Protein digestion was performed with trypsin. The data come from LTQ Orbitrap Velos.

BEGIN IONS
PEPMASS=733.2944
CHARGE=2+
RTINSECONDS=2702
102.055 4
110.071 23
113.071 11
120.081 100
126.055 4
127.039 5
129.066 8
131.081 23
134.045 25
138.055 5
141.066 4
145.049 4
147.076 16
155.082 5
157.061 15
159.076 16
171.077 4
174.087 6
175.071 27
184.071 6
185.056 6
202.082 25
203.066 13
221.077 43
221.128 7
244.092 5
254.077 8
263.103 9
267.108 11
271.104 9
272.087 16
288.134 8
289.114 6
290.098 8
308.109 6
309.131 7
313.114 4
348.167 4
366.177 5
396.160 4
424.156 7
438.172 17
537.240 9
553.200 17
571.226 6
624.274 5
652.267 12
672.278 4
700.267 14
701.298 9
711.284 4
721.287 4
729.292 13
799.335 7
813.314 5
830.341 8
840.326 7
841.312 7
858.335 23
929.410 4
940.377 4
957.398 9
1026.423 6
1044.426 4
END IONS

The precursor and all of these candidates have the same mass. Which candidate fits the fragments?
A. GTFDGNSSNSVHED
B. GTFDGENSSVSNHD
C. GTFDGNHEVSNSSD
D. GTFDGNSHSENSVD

Answer: C

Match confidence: very strong, 99%
Identified fragments:
immonium E 102.055
immonium H 110.071
immonium F 120.081
a2 131.081
y1 134.045
b2-18 141.066
int. SS-28 147.076
int. SS-18 157.061
b2 159.076
int. SN-28 174.087
int. SS 175.071
int. SN-18 184.071
int. SN 202.082
y2-18 203.066
y2 221.077
int. FD 263.103
int. HE 267.108
int. SNS-18 271.104
b3-18 288.134
int. SNS 289.114
y3-18 290.098
y3 308.109
int. GNH 309.131
int. HEV-18 348.167
int. HEV 366.177
int. DGNH 424.156
int. GNHE 438.172
b11-17^2 571.226
a7 701.298
b7-18 711.284
b7 729.292
a8 830.341
b8-18 840.326
b8-17 841.312
b8 858.335
a9 929.410
b9-17 940.377
b9 957.398
b10-18 1026.423